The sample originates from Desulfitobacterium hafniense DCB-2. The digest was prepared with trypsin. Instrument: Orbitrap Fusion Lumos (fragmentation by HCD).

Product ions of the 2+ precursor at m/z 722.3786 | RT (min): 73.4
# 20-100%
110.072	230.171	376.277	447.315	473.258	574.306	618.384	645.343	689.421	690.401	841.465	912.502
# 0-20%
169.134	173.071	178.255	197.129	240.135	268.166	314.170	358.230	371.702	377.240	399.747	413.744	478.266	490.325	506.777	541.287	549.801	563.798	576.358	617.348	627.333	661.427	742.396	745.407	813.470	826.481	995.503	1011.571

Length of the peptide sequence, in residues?
11 amino acid residues.

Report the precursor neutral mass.
1442.743 Da; that is (m/z − 1.00728) times 2.

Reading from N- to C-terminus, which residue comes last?
E, that is, glutamate.

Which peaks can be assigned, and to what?
689.42 b(4), 618.38 b(3), 230.17 cleaved tag, 110.07 imm H, 563.80 b(8)²⁺, 478.27 b(6)²⁺, 413.74 b(5)²⁺, 506.78 b(7)²⁺, 490.33 b(2), 377.24 b(1), 661.43 a(4), 826.48 b(5)

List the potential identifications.
[TMT6plex]-FLQAHEGNVAE, probability 99%

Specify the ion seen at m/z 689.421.
The peak at m/z 689.421 belongs to b(4), i.e. the first 4 residues (FLQA), charge 1+.